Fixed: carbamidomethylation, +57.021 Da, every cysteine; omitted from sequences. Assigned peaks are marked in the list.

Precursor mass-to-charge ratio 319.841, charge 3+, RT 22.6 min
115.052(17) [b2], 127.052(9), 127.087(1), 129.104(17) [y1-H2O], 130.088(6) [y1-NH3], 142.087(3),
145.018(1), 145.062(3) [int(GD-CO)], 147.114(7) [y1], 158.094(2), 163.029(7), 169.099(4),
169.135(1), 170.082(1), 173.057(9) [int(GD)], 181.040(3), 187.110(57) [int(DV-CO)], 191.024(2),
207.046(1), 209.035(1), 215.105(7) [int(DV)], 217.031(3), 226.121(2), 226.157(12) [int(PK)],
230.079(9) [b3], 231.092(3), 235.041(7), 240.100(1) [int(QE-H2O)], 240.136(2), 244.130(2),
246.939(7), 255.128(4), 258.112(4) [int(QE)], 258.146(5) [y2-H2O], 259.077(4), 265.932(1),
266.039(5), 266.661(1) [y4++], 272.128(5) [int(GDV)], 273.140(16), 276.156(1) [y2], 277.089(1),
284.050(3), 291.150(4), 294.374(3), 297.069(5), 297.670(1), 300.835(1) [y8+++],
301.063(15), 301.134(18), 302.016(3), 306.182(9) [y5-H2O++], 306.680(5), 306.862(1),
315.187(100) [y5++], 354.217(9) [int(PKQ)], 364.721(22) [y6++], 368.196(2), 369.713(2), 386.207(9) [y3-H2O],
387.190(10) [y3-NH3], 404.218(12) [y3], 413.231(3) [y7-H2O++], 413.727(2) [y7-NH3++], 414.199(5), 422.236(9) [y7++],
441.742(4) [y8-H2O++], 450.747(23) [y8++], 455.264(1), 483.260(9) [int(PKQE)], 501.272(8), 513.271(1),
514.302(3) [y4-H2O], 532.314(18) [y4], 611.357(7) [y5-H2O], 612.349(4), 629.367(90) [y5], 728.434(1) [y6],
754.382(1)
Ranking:
#1 GGDVPKQEK: 0.99
Formula: C40H68N12O15
Theoretical neutral mass: 956.4927 Da
Share of listed intensity explained: 74%
Cleavages seen: 8 of 8
From protein: CapZ-interacting protein (RCSD1, Q6JBY9)
Stretches of unproven order: none

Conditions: Biological source: Homo sapiens. Digestion enzyme: trypsin. Dissociation method: HCD.